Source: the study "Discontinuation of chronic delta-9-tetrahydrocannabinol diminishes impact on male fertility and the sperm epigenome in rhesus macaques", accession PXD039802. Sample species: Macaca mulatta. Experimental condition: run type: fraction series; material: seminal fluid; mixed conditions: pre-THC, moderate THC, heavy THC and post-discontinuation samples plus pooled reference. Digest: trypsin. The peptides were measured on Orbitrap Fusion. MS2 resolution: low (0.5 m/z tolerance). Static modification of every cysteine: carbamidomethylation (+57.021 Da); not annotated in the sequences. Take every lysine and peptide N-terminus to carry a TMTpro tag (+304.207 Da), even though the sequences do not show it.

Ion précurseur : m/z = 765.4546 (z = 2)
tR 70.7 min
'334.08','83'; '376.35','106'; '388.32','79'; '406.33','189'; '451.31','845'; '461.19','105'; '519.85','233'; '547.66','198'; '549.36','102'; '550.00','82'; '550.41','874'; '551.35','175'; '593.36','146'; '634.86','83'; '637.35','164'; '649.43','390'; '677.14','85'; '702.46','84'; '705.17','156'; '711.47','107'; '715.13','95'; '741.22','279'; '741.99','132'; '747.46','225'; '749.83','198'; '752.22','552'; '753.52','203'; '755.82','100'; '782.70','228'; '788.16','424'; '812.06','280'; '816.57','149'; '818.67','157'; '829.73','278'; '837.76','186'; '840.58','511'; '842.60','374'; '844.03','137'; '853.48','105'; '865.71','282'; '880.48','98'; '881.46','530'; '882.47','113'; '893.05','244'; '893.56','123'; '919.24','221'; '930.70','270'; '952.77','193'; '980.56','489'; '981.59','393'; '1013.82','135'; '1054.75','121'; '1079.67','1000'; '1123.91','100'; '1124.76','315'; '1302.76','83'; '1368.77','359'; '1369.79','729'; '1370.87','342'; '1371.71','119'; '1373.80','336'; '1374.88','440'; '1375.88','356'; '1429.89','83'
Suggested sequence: TACMLVVK
Assignment confidence: firm, 98%
Also possible: none in contention
Modified residues: only the fixed ones; Calculated mass: 1528.8966 Da; Intensity explained: 32%; Bonds covered: 5 of 7; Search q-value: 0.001; Precursor neutral mass: 1528.895 Da; Stretches of unproven order: A2-C3, M4-L5
Peaks accounted for:
ion	m/z
b1	406.33
y1	451.31
y2	550.41
y2 isotope	551.35
b3	637.35
y3	649.43
a5	853.48
b5	881.46
b5 isotope	882.47
y5	893.56
b6	980.56
b7	1079.67
y7	1124.76